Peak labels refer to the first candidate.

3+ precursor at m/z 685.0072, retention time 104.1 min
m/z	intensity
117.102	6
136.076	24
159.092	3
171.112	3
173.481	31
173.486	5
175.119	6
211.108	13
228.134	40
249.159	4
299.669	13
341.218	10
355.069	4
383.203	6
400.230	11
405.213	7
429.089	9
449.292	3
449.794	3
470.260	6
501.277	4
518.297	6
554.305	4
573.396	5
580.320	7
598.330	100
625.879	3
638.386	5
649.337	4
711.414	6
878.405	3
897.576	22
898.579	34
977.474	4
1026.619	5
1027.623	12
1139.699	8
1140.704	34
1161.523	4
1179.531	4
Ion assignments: 136.08: imm(Y) | 175.12: y1 | 249.16: a2 | 299.67: y5 2+ | 383.20: y3-NH3 | 400.23: y3 | 405.21: b3 | 501.28: y4 | 518.30: b4 | 580.32: y5-H2O | 598.33: y5 | 649.34: b5 | 711.41: y6 | 878.41: b7 | 977.47: b8 | 1161.52: b10-H2O | 1179.53: b10
Match: IYQLMDNVDSYIPTPQR
Confidence: near certain, 99%
Competing matches: none close
Modifications: none; Mass error: +0.6 ppm; Intensity explained: 45%; Cleavages seen: 11 of 16; Organism: Chlamydomonas reinhardtii

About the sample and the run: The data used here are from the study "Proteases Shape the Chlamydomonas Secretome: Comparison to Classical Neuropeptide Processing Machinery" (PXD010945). organism=Chlamydomonas reinhardtii. Sample conditions: material: soluble secretome of mating gametes; extract: SDS-PAGE gel slice, tryptic digest. Enzyme: trypsin. Instrument and fragmentation method: Orbitrap Fusion, HCD.